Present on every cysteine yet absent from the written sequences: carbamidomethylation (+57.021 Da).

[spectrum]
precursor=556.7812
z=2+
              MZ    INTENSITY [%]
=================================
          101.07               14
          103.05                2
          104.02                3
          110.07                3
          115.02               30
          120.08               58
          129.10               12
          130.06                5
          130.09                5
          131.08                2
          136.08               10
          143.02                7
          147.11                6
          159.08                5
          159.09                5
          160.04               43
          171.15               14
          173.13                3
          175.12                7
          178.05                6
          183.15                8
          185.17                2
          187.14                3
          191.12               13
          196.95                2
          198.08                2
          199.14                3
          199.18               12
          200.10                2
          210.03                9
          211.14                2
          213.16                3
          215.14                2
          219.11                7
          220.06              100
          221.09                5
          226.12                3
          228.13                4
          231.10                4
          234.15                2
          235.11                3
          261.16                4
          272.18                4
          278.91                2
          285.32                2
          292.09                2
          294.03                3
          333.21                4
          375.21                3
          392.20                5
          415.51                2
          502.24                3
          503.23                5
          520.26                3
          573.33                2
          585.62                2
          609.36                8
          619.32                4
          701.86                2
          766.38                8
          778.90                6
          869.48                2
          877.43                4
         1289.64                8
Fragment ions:
ion	m/z
y1 +K	147.11
y2 +N	261.16
y3 +M	392.20
y4 +Q	520.26
y5 +V	619.32
y6 +F	766.38
b2 +FA	219.11
y1-H2O	129.10
y1-NH3	130.09
y4-H2O	502.24
y4-NH3	503.23
y7-NH3	877.43
a2	191.12
imm. Q	101.07
imm. F	120.08
Rank 1: FAQFVQMNK
How sure: 99%
Other possibilities: nothing close
PTMs: none | Calculated mass: 1111.5485 Da | Precursor mass error: -0.5 ppm | Cleavages seen: 7 of 8 | Neutral mass: 1111.548 Da | Order not fixed by the main ion series: F1-A2

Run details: The enzyme used for digestion was trypsin. Instrument: Orbitrap Fusion. Fragment m/z values are singly charged equivalents where a charge could be assigned, and as recorded otherwise.